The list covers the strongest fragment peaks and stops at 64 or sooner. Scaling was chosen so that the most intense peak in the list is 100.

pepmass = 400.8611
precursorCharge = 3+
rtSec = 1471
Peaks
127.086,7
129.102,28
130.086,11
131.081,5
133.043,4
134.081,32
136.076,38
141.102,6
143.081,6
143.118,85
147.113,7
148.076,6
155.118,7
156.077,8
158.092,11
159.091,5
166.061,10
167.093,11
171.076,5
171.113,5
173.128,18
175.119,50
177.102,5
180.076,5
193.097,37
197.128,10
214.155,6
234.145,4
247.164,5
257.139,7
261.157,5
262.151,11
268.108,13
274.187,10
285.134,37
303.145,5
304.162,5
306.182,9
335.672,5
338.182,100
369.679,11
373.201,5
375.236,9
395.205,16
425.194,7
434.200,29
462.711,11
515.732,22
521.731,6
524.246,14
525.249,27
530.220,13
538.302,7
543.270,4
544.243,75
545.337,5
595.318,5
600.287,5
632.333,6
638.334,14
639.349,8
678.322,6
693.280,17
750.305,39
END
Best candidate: (cam)-LYEREDYR [75%]; else LYE(cam)REDYR [5%]; else anything else [20%]
Positional isomers that this scan does not fully resolve.
Precursor neutral mass: 1199.561 Da
Explained peaks under the best match:
  136.076 imm Y
  143.118 a1
  158.092 y1-NH3
  171.113 b1
  175.119 y1
  306.182 a2
  338.182 y2
  369.679 y5^2
  425.194 y6-H2O^2
  434.200 y6^2
  515.732 y7^2
  530.220 internal ERED

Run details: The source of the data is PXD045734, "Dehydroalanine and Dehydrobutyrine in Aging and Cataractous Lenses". Material from Homo sapiens was analysed. Experimental condition: material: lens fiber cells; extract: urea-insoluble fraction; lens region: outer nucleus. The proteins were cleaved with trypsin. The spectra come from Q Exactive, and fragmentation was by HCD.